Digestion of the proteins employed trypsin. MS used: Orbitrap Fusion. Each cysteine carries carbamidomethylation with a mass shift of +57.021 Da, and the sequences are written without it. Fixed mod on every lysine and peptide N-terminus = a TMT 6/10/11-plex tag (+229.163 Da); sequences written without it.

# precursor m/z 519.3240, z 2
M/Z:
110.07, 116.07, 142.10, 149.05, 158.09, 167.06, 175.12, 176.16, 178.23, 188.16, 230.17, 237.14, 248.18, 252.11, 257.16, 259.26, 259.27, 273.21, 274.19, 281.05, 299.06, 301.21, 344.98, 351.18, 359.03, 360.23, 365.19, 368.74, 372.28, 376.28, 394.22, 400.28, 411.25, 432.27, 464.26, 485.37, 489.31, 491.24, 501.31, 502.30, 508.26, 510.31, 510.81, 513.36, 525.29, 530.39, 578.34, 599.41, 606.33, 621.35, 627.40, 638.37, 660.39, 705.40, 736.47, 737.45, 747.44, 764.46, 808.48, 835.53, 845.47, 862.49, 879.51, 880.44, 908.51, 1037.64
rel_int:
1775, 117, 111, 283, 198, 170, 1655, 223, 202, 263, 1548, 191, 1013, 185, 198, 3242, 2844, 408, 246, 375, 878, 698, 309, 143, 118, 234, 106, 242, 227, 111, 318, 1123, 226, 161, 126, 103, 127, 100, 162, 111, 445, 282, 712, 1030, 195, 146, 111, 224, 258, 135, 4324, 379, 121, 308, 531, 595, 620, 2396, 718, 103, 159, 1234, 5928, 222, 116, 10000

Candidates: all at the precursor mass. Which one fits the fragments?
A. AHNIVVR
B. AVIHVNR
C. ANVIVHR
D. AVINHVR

Answer: D
Matched b and y fragment ions: 6 for A, 8 for B, 6 for C and 12 for D.

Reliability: confident, 99%
Marked peaks: 110.07 -> H immonium | 158.09 -> y1-NH3 | 175.12 -> y1 | 230.17 -> whole tag | 257.16 -> y2-NH3 | 273.21 -> a1 | 274.19 -> y2 | 301.21 -> b1 | 351.18 -> internal-NHV | 365.19 -> internal-INH | 372.28 -> a2 | 394.22 -> y3-NH3 | 400.28 -> b2 | 411.25 -> y3 | 432.27 -> b6++ | 464.26 -> internal-VINH | 485.37 -> a3 | 508.26 -> y4-NH3 | 510.81 -> p-NH3++ | 513.36 -> b3 | 525.29 -> y4 | 599.41 -> a4 | 621.35 -> y5-NH3 | 627.40 -> b4 | 638.37 -> y5 | 736.47 -> a5 | 737.45 -> y6 | 747.44 -> b5-NH3 | 764.46 -> b5 | 1037.64 -> p